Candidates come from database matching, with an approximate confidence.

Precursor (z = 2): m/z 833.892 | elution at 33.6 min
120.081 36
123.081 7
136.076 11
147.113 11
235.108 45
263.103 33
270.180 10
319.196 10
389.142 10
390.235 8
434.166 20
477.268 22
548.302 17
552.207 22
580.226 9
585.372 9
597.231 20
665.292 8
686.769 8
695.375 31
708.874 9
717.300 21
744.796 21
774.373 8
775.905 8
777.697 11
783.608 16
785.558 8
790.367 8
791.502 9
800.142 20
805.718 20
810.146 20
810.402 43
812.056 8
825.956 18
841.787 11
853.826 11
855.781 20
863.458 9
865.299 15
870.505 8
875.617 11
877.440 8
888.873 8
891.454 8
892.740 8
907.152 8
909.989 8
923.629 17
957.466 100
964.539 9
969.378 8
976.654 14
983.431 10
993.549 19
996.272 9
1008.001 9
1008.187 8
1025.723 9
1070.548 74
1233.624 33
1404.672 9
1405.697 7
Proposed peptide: DFGNYLFN[+0.9840]FASAATK
Reliability: very strong, 99%
Also possible: none
Formula: C78H107N17O24
Cleavages seen: 11 of 14
Precursor neutral mass: 1665.769 Da
Labelled peaks: y1 at 147.113, y3 at 319.196, y4 at 390.235, y5 at 477.268, y6 at 548.302, y7 at 695.375, y8 at 810.402, y9 at 957.466, y10 at 1070.548, y11 at 1233.624, y13 at 1404.672, b2 at 263.103, b4 at 434.166, b5 at 597.231, a2 at 235.108, imm. F at 120.081, imm. Y at 136.076

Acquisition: The origin of the sample is Homo sapiens. Experimental condition: run type: fraction series; strain: HEK293; material: cells; fraction: 12. Protein cleavage by trypsin. MS2 fragmentation method: HCD.